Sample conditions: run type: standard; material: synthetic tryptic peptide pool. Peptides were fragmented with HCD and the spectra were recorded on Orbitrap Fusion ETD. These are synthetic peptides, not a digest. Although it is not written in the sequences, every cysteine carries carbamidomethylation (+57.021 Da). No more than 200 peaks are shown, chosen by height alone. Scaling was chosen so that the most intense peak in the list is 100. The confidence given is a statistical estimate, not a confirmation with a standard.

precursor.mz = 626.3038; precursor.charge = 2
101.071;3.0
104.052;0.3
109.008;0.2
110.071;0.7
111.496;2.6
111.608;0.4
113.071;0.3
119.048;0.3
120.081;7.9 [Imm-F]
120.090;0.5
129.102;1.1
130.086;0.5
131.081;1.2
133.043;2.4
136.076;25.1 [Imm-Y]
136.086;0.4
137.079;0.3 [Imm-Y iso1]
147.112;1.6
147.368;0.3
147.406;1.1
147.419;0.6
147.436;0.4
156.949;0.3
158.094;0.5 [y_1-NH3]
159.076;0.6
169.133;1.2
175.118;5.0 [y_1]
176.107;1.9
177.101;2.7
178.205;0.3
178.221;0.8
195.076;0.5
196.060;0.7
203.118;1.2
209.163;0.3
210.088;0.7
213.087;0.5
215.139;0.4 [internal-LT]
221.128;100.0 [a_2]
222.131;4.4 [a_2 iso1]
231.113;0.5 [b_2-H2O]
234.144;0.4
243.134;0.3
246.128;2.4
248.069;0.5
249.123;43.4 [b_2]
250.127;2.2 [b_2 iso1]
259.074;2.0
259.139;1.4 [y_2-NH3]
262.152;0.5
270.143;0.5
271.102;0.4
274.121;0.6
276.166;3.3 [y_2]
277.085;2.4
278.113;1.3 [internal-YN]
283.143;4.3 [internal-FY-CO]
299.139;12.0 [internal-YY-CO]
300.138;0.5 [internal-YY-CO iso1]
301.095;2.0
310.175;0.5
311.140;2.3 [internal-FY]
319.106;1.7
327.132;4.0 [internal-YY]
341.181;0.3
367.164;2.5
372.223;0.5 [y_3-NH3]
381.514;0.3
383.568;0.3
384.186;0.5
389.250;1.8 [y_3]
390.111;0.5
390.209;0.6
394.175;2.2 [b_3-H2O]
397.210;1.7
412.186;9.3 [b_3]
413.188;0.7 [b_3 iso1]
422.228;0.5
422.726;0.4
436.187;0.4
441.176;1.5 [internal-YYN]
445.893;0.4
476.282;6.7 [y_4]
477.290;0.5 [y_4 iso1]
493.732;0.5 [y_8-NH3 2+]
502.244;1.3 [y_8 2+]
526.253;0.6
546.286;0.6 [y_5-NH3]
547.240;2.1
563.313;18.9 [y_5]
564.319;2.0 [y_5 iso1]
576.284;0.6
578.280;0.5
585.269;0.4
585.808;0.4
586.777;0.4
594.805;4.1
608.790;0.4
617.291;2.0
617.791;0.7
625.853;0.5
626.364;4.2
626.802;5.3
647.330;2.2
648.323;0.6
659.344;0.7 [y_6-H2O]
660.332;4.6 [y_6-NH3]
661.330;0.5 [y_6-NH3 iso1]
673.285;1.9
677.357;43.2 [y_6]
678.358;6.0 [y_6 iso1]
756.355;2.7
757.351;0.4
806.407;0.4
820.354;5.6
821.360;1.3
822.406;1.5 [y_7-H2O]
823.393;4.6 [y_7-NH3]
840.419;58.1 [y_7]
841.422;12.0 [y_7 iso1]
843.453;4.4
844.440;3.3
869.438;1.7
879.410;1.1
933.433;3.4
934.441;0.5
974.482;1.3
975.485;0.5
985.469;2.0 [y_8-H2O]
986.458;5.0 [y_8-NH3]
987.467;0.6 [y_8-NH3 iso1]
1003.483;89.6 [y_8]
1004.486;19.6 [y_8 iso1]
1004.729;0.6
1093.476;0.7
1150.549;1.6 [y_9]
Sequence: TFYYNSSLTR (firm)
Calculated monoisotopic mass: 1250.5932 Da
Explained intensity: 83%
Bond coverage: 9 of 9
Likely also present: ASCLFM(+15.99)ESYK, 2+, precursor 626.27. Ions: y_1 147.112, b_2 159.076, y_2 310.175, b_3 319.106, y_3 397.210, y_4 526.253, y_5 673.285, y_6 820.354, y_7 933.433, y_8 1093.476